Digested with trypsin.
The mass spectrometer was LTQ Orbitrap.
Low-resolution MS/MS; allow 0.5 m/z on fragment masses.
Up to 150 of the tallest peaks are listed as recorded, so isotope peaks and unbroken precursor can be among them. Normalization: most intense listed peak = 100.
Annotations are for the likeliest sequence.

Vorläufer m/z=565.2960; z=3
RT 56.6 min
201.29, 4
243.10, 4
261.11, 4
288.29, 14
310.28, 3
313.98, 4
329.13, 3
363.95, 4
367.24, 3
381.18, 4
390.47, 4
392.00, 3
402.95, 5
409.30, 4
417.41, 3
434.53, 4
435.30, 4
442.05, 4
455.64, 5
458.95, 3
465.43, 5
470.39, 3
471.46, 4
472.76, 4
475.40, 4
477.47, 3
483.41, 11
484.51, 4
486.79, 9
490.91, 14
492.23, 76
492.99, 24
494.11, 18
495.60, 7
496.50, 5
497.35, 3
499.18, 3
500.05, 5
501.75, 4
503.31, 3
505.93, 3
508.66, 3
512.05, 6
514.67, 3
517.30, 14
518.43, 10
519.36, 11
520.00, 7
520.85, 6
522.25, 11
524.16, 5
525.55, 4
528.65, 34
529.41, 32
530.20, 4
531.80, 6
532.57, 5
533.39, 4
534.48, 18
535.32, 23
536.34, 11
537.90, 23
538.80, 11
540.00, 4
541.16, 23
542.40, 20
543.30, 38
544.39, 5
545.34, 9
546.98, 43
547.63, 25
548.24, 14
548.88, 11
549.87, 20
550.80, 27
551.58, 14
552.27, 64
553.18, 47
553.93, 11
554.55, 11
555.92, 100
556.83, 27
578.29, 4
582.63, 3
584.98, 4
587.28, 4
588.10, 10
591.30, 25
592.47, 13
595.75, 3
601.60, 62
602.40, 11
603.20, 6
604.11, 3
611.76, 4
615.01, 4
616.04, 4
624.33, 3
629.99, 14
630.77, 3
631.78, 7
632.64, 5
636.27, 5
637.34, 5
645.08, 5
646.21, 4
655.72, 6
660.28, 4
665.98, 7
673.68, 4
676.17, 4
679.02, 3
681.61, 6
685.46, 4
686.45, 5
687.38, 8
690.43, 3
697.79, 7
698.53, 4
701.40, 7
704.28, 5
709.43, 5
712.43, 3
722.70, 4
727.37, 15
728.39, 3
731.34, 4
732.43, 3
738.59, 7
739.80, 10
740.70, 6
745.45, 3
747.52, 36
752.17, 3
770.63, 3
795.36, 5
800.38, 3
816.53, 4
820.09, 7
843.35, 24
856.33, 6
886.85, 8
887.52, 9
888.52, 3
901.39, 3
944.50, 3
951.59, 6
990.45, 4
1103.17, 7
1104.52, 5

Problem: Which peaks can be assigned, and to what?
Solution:
486.79,b8-H2O++
492.23,y5
543.30,b9-H2O++
552.27,b9++
591.30,y6
601.60,b10++
701.40,b6
747.52,y13++
843.35,b7-H2O
990.45,b8

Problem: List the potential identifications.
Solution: SLVTHYC[Carbamidomethyl]ELVGANPK[Label:13C(6)]
Match confidence: near certain
Not ruled out: none close

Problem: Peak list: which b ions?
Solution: b6, b8, b9 and b10.